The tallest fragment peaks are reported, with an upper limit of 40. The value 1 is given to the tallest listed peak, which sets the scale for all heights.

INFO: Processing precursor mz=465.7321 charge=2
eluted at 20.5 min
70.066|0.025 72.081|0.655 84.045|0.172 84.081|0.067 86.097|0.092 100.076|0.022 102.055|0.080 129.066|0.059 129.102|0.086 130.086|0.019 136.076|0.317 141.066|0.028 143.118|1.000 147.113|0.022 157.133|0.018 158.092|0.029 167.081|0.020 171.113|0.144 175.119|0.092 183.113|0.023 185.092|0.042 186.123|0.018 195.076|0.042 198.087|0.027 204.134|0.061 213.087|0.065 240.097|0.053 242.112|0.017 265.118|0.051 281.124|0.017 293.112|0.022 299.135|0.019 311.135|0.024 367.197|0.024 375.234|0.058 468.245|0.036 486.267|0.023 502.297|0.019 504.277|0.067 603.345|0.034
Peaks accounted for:
147.113,y1 +K
204.134,y2 +G
367.197,y3 +Y
468.245,y4 +T
171.113,b2 +AV
129.102,y1-H2O
130.086,y1-NH3
186.123,y2-H2O
143.118,a2
265.118,internal-TY
293.112,internal-YE
72.081,imm(V)
84.045,imm(E-H2O)
84.081,imm(K-NH3)
102.055,imm(E)
136.076,imm(Y)
Proposed sequence: AVYETYGK
Est. probability: 0.99
Close rivals: -
Mods: none; Chemical formula: C43H63N9O14; Mass error: +0.2 ppm; Share of listed intensity explained: 75%; Backbone bonds with an ion: 5 of 7; Protein match: Oligopeptidase F (pepF, A0A0B6AR47); Residues: 225-232; Organism: Priestia megaterium; Precursor neutral mass: 929.450 Da; Residues the ladder does not order: A1-V2, Y3-E4

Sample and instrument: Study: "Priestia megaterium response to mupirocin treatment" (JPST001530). The specimen is from Priestia megaterium NBRC 15308 = ATCC 14581. The digestion used trypsin. The mass spectrometer was Q Exactive.